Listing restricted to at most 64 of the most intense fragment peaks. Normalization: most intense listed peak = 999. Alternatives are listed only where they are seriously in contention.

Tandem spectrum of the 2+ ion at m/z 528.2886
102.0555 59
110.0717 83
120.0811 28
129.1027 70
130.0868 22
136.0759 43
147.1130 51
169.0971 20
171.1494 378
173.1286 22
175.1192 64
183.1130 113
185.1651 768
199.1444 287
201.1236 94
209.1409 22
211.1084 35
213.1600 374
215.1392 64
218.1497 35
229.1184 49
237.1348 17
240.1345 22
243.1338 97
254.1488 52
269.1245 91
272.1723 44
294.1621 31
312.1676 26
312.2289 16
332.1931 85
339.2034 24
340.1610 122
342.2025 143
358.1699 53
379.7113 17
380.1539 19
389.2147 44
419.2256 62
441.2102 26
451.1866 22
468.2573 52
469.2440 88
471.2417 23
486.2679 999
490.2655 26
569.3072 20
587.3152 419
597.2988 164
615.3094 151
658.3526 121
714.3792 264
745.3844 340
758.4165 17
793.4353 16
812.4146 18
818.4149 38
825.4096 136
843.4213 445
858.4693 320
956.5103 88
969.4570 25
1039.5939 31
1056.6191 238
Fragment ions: 147.1130: y1 +K; 218.1497: y2 +A; 332.1931: y3 +N; 389.2147: y4 +G; 486.2679: y5 +P; 615.3094: y6 +E; 714.3792: y7 +V; 843.4213: y8 +E; 956.5103: y9 +L; 213.1600: b2 +VL; 342.2025: b3 +E; 129.1027: y1-18; 130.0868: y1-17; 201.1236: y2-17; 469.2440: y5-17; 597.2988: y6-18; 825.4096: y8-18; 185.1651: a2; 211.1084: internal EV-18; 215.1392: internal LE-28; 229.1184: internal EV; 243.1338: internal LE; 269.1245: internal PGN; 340.1610: internal PGNA; 471.2417: internal LEVE; 102.0555: imm. E
Assignment: VLEVEPGNAK (prob. 0.99)
PTMs: none; Elemental formula: C46H78N12O16; Theoretical neutral mass: 1054.5659 Da; Precursor mass error: -3.1 ppm; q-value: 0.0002; Organism: Trypanosoma brucei; Measured neutral mass: 1054.563 Da; Order not fixed by the main ion series: none

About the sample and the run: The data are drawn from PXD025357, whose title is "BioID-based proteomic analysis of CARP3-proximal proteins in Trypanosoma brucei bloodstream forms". The sample under study is from Trypanosoma brucei. The sample: material: cells; time: bloodstream form. The digest was prepared with trypsin. Measured on Q Exactive. The peak lists were processed by MaxQuant, which moves fragments of known charge to their 1+ m/z.